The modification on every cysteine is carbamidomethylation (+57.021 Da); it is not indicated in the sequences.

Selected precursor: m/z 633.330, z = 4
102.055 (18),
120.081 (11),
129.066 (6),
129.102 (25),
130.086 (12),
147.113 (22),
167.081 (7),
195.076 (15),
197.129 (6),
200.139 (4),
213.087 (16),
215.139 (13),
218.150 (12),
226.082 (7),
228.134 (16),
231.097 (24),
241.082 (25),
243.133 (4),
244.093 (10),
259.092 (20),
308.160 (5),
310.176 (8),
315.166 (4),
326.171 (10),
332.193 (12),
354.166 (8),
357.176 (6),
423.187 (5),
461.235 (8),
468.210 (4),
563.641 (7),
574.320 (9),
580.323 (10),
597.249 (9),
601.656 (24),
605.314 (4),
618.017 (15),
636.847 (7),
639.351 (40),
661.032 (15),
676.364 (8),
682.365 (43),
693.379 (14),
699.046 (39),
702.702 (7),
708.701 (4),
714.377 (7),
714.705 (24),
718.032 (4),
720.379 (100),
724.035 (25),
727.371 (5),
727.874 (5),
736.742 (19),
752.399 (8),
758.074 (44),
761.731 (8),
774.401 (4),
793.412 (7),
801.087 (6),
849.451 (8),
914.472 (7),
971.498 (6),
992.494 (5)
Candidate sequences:
#1 EEINELNRM(+15.99)IQRLTAEIENAK [0.99]
Modified residues: oxidation on M9 | Theoretical neutral mass: 2529.2857 Da | Matched intensity: 64% | Bonds covered: 15 of 20 | Order not shown by the fragments: R8-I10, Q11-T14
Ions assigned:
a1	102.055
y1-H2O	129.102
y1-NH3	130.086
y1	147.113
int(LT-H2O)	197.129
y2-H2O	200.139
int(LT)	215.139
y2	218.150
int(NE-H2O)	226.082
int(IN)	228.134
a2	231.097
b2-H2O	241.082
int(EI)	243.133
int(NE)	244.093
b2	259.092
y3-NH3	315.166
y3	332.193
b3-H2O	354.166
int(EIN)	357.176
y4	461.235
b4-H2O	468.210
y14 3+	563.641
y5	574.320
b5-H2O	597.249
y15 3+	601.656
y11 2+	636.847
y16 3+	639.351
y17 3+	682.365
y18 3+	720.379
y19 3+	758.074
y7	774.401
y20 3+	801.087
b15 2+	914.472
y9-NH3	971.498

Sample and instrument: Taxonomy: Homo sapiens. Sample conditions: material: colorectal tissue, microdissected cells (FFPE); clinical group: adenoma. Enzyme used for proteolysis: trypsin. Precursors were fragmented using HCD.